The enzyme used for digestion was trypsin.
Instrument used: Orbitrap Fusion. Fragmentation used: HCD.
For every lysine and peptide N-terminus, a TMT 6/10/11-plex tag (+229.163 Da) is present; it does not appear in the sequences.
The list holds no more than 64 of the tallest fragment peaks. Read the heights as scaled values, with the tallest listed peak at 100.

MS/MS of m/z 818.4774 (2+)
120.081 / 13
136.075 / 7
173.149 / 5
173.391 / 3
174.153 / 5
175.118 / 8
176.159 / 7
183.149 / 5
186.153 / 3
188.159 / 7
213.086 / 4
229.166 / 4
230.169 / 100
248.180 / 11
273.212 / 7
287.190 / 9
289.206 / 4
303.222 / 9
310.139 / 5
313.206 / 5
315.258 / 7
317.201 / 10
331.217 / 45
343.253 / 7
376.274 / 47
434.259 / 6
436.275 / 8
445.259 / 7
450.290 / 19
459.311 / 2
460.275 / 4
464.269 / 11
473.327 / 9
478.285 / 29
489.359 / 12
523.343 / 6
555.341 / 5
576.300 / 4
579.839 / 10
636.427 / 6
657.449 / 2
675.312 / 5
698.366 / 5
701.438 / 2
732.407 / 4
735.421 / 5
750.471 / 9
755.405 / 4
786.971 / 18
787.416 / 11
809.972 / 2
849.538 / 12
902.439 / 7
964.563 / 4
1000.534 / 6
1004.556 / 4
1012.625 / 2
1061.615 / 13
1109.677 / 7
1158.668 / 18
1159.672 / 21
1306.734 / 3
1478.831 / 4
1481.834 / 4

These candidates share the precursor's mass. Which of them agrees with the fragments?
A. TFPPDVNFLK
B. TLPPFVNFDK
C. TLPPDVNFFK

The answer is A. In terms of matched b and y ions, the counts are 13 for A, 2 for B and 3 for C.

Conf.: very high, 99%
Fragment ions: imm. F at 120.081 | PD internal at 213.086 | tag ion at 230.169 | a1 at 303.222 | PPD internal at 310.139 | b1 at 331.217 | y1 at 376.274 | a2 at 450.290 | b2-H2O at 460.275 | b2 at 478.285 | y2 at 489.359 | y8++ at 579.839 | y3 at 636.427 | y4 at 750.471 | b5 at 787.416 | y5 at 849.538 | y6 at 964.563 | b7 at 1000.534 | y7 at 1061.615 | y8 at 1158.668 | y8 M+1 at 1159.672